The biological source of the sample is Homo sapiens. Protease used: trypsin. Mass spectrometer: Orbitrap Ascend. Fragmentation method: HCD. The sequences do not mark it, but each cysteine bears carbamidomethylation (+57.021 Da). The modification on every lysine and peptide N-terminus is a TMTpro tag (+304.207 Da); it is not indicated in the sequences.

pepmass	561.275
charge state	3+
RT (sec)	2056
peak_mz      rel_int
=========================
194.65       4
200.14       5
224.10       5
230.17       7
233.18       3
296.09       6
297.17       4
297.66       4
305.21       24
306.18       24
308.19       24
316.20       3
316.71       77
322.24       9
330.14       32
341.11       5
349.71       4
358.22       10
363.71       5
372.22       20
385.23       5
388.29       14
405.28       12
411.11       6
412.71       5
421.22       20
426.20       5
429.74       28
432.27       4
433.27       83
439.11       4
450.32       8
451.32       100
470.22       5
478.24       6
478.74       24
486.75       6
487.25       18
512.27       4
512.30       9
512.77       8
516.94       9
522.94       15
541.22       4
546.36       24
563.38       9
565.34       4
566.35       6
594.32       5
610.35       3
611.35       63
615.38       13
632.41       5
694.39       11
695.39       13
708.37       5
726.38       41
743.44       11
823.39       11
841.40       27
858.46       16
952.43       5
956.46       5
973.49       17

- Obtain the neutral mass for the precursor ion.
  The calculation (m/z − 1.00728) × 3 returns 1680.803 Da.

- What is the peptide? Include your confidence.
  QLS[Phospho]QDDCK
Confidence: 99%

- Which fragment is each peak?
  451.32: y1
433.27: b1
611.35: y2
726.38: y3
306.18: y2²⁺
546.36: b2
305.21: whole tag
973.49: b6-H3PO4
858.46: b5-H3PO4
615.38: b3-H3PO4
405.28: a1
743.44: b4-H3PO4
823.39: y4-H2O
708.37: y3-H2O
594.32: y2-NH3
952.43: y5-NH3
297.66: y2-NH3²⁺

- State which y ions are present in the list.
  y1, y2 and y3.